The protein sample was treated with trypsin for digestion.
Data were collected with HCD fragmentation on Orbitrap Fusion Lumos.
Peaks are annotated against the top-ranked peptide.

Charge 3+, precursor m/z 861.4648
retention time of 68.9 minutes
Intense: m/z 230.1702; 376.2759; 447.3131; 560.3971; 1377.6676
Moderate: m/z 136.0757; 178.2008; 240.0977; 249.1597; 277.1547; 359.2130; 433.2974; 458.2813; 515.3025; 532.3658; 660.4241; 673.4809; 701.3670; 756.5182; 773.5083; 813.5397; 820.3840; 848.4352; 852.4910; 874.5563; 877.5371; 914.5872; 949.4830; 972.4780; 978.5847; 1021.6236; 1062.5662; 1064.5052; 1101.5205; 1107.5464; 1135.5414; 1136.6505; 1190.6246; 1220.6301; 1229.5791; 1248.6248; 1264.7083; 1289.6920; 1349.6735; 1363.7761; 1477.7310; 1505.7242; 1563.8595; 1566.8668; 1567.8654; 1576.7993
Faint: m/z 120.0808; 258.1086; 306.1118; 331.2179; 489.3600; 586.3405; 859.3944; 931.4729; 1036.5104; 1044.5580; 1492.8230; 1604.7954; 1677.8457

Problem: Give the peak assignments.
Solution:
  376.2759 y1 +K[TMT6plex]
  447.3131 y2 +A
  560.3971 y3 +L
  673.4809 y4 +L
  877.5371 y6 +GM[Oxidation]
  978.5847 y7 +T
  277.1547 b2 +YL
  820.3840 b6
  1064.5052 b8 +PF
  1135.5414 b9 +A
  1248.6248 b10 +I
  1377.6676 b11 +E
  1505.7242 b12 +Q
  1604.7954 b13 +V
  756.5182 y5-CH4SO
  813.5397 y6-CH4SO
  914.5872 y7-CH4SO
  249.1597 a2
  1036.5104 a8
  1107.5464 a9
  1220.6301 a10
  1349.6735 a11
  1477.7310 a12
  1576.7993 a13
  306.1118 int(TGM[Oxidation])
  120.0808 F immonium
  136.0757 Y immonium
  230.1702 whole tag

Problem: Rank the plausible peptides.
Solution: YLEEERPFAIEQVTGM[Oxidation]LLAK[TMT6plex]
Chance of being right: 0.99
Competing matches: none

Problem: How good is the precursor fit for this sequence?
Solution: Since the calculated m/z is 861.4628, the error works out to +2.4 ppm.